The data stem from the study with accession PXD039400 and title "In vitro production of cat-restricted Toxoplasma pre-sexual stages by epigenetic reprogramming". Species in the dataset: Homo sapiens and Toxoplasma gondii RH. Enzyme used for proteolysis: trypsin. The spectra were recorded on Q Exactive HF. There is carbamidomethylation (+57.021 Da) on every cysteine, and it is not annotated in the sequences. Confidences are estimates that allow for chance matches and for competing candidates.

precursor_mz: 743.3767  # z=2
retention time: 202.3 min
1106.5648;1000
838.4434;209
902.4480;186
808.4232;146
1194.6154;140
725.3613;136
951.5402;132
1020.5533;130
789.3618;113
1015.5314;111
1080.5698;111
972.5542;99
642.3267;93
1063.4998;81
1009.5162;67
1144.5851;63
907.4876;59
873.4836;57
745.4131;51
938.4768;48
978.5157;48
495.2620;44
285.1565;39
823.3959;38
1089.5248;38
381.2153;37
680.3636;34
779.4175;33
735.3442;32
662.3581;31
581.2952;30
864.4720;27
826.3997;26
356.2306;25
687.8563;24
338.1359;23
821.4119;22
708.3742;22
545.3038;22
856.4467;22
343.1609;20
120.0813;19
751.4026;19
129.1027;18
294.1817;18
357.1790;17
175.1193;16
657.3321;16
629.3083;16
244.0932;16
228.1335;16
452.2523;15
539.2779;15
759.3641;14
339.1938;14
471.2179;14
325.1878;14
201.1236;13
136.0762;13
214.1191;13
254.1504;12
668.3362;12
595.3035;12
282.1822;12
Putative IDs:
* GAVNELLM[Oxidation]FNSFK - 0.99
Modified residues: oxidation on M8
Monoisotopic mass: 1484.7334 Da
Mass error: +3.7 ppm
Backbone bonds with an ion: 9 of 12
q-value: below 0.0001
Neutral mass: 1484.739 Da
Explained peaks: y(7)-CH4SO+ (838.4434) | y(7)+ (902.4480) | y(10)-CH4SO+ (1194.6154) | y(6)-CH4SO+ (725.3613) | y(6)+ (789.3618) | y(8)+ (1015.5314) | y(9)-CH4SO+ (1080.5698) | y(5)+ (642.3267) | y(9)+ (1144.5851) | y(4)+ (495.2620) | y(3)+ (381.2153) | b(7)-NH3+ (680.3636) | immonium F (120.0813) | y(1)-H2O+ (129.1027) | y(2)+ (294.1817) | b(3)+ (228.1335) | b(5)+ (471.2179)